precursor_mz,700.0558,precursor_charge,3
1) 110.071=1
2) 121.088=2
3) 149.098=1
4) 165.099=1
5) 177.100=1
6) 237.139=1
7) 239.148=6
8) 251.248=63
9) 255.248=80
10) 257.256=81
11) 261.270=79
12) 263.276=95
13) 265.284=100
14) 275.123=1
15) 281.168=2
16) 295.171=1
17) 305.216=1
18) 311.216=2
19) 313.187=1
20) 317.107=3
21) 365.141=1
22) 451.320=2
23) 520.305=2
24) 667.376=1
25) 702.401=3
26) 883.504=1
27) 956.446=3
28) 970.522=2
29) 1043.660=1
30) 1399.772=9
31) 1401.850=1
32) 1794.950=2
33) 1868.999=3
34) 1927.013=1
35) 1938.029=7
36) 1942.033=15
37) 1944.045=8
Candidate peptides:
- (+304.21)-TGGFC(+57.02)EVC(+57.02)K(+304.21)K(+304.21) (highly likely)
Modifications: a TMTpro tag on the N-terminus, carbamidomethylation on C5, carbamidomethylation on C8, a TMTpro tag on K9 and a TMTpro tag on K10
Theoretical neutral mass: 2097.1533 Da
Mass error: -3.7 ppm
Share of listed intensity explained: 2%
Measured neutral mass: 2097.146 Da
Fragment annotation: 305.216 [whole tag], 451.320 [y1], 520.305 [b3], 667.376 [b4], 956.446 [b6], 1043.660 [y3]

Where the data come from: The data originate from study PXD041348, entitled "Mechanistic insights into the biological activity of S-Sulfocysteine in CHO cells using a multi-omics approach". This one is from Cricetulus griseus. Sample conditions: run type: fraction series; strain: CHO-K1 GS; material: cells; extract: tryptic peptides, high pH reversed-phase fraction; fraction: fraction 4. Cleaved with trypsin. The mass spectrometer was timsTOF Pro.